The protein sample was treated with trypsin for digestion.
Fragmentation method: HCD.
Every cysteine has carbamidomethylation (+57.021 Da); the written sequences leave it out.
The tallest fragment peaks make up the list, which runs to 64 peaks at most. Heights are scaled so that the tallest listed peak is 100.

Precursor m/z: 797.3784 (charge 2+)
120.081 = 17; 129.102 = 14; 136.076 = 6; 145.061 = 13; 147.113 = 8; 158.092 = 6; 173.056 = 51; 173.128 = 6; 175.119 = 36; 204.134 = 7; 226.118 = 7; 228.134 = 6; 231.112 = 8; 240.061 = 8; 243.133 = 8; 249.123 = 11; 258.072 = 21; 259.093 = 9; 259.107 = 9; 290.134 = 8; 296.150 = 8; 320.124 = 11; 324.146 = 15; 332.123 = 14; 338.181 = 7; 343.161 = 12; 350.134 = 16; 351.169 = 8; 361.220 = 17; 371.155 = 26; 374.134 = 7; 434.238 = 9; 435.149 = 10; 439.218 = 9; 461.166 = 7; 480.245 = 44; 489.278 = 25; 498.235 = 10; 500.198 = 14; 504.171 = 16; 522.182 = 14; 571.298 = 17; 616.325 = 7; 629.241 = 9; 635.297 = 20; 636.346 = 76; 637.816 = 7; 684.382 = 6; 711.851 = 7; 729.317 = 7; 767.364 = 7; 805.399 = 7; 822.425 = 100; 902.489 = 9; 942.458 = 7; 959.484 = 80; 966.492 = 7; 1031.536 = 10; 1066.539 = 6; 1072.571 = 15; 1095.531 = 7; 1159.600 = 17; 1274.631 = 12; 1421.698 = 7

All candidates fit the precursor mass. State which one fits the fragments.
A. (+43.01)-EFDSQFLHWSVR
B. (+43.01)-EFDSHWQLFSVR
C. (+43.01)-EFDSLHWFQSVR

C. The number of matched b and y ions is 11 for A, 11 for B and 16 for C.

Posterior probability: 99%
Peak assignments: {"y6": 822.425, "y7": 959.484, "y5": 636.346, "b1": 173.056, "y7^2+": 480.245, "y1": 175.119, "y4": 489.278, "y9": 1159.600, "immonium F": 120.081, "y3": 361.220, "y9-H2O^2+": 571.298, "b4-H2O": 504.171, "int FDS": 350.134, "int HW": 324.146, "y8": 1072.571, "b4": 522.182, "int FDS-H2O": 332.123, "a1": 145.061, "y10": 1274.631, "b2": 320.124, "b3": 435.149, "int HW-CO": 296.150, "y6-NH3": 805.399, "y11": 1421.698, "y7-NH3": 942.458, "int SLH": 338.181, "y10^2+": 637.816, "y1-NH3": 158.092}